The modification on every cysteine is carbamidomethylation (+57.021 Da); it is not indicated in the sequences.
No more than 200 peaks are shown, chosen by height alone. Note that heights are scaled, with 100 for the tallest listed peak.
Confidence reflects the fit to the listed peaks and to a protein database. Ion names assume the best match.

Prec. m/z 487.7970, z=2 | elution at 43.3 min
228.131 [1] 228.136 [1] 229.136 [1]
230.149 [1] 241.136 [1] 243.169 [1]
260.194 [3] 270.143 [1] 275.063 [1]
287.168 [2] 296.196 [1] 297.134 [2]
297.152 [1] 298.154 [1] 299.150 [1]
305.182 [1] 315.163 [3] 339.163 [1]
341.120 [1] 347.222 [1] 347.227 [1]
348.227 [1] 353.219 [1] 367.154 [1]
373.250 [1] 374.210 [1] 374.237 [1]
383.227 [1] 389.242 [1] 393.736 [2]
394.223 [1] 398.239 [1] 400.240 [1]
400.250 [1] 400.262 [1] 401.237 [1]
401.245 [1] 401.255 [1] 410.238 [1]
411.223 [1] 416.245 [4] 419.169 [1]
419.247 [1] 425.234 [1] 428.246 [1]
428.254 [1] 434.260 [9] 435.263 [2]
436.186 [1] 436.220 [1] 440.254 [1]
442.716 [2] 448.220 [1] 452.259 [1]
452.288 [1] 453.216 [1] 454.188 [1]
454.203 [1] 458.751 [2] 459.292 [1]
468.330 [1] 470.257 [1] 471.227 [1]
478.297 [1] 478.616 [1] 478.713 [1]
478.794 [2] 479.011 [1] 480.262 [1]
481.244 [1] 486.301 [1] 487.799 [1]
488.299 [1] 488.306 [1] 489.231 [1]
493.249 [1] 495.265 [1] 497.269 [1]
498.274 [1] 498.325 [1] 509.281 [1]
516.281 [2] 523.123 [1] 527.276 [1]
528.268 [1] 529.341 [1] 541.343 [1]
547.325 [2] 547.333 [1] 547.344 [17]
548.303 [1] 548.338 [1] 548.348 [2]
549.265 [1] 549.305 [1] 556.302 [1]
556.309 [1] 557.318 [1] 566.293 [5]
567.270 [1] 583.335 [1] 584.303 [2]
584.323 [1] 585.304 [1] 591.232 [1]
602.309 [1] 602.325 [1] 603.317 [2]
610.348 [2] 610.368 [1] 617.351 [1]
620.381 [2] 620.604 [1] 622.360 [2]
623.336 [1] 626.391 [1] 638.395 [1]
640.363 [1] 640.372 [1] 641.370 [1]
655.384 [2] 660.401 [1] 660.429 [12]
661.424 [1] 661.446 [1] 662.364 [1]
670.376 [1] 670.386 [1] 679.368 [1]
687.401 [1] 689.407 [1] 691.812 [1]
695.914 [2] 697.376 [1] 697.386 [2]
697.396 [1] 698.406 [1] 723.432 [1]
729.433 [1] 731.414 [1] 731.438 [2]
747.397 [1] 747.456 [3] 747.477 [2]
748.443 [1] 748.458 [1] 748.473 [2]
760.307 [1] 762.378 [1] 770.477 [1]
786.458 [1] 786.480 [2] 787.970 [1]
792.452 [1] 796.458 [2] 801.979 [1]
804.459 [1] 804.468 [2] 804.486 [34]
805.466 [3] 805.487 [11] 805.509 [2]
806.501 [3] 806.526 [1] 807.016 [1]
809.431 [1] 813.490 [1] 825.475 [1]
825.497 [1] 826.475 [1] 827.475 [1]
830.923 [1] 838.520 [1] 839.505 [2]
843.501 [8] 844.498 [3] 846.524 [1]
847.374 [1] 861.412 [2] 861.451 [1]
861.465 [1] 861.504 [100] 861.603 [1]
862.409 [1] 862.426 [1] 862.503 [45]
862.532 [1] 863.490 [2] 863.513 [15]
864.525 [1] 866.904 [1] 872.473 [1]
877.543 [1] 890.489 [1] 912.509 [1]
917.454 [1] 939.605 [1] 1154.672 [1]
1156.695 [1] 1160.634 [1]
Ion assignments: y2 260.19 | y3 347.23 | y4 434.26 | y5 547.34 | y6 660.43 | y7 747.46 | y7^2+ 374.24 | y8 804.49 | y9 861.50 | b3 228.14 | b4 315.16 | b5 428.25 | b6 541.34 | y2-NH3 243.17 | y4-H2O 416.25 | y5-H2O 529.34 | y8-H2O 786.48 | y8-H2O^2+ 393.74 | y9-H2O 843.50 | b4-H2O 297.15 | b5-H2O 410.24 | b7-H2O 610.35 | b8-H2O 697.39 | a4 287.17 | p-H2O^2+ 478.79 | p^2+ 487.80 | internal SILS 401.24 | y4 M+1 435.26 | p^2+ M+1 488.30 | y5 M+1 548.35 | y7 M+1 748.46 | y8 M+1 805.49 | y9-H2O M+1 844.50
Leading candidate: IGGSILSSLK
Confidence in the match: secure
Not ruled out: none
Mods: none
Molecular formula: C43H79N11O14
Precursor mass error: -1.4 ppm
Intensity explained: 50%
Cleavages seen: 8 of 9
Protein: Actin, cytoplasmic 2 (NEF87_003313, A0ABY6HUK8)
Position in protein: 344-353
Organism: Candidatus Lokiarchaeum
Specificity: one end was not made by the enzyme
Residues whose order the peaks leave open: L9-K10

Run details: Organism(s): Candidatus Lokiarchaeum ossiferum. The study asks which proteins interact with the archaeal actin homologue (Lokiactin) in the Asgard archaeon Candidatus Lokiarchaeum ossiferum, as part of work on actin-dependent protrusion dynamics and crawling motility. Formaldehyde-crosslinked enrichment cultures were lysed, and Lokiactin complexes were immunoprecipitated with an anti-Lokiactin antibody, with IgG beads as the negative control, in replicate pull-downs. Conditions of this sample: material: formaldehyde-crosslinked cell lysate; treatment: anti-Lokiactin antibody pull-down; extract: immunoprecipitation, on-bead digest. Digestion of the proteins employed trypsin. The instrument was timsTOF HT.